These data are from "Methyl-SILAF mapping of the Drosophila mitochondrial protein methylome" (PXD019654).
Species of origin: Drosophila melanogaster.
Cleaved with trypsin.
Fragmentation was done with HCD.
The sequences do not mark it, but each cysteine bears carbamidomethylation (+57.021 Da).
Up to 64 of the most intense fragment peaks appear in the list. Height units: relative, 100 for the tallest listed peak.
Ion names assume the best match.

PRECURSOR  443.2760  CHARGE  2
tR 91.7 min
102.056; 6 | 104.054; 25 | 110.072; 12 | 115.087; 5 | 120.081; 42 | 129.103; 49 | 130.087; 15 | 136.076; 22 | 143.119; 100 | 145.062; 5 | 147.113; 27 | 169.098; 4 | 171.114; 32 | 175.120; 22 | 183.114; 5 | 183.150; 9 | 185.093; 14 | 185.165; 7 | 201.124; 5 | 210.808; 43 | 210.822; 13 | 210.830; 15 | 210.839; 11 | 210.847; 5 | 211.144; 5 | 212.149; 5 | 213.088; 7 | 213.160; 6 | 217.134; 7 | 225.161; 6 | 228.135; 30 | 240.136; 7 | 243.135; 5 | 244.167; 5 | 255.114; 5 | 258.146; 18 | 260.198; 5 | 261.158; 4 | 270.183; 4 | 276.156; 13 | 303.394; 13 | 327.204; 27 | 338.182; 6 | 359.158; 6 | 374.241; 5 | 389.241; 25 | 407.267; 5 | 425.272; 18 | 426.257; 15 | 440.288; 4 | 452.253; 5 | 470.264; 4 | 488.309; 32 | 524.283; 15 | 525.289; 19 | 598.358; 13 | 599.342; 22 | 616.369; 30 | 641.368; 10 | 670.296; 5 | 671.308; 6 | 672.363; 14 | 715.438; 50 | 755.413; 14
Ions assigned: 143.12 -> a2 | 715.44 -> y6 | 129.10 -> y1-18 | 171.11 -> b2 | 488.31 -> y4 | 616.37 -> y5 | 147.11 -> y1 | 327.20 -> int VQV | 389.24 -> y3 | 599.34 -> y5-17 | 258.15 -> y2-18 | 130.09 -> y1-17 | 276.16 -> y2 | 598.36 -> y5-18 | 102.06 -> immonium E | 270.18 -> b3 | 470.26 -> int QVLE | 440.29 -> int LVQV
First choice: GLVQVLEK
Est. probability: 0.99
Mods: none | Precursor error: +4.9 ppm | Matched intensity: 48% | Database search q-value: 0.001 | Protein: Probable malonyl-CoA-acyl carrier protein transacylase, mitochondrial (beg, Q8T3L6) | Position in protein: 358-365 | Precursor neutral mass: 884.537 Da | Order not shown by the fragments: G1-L2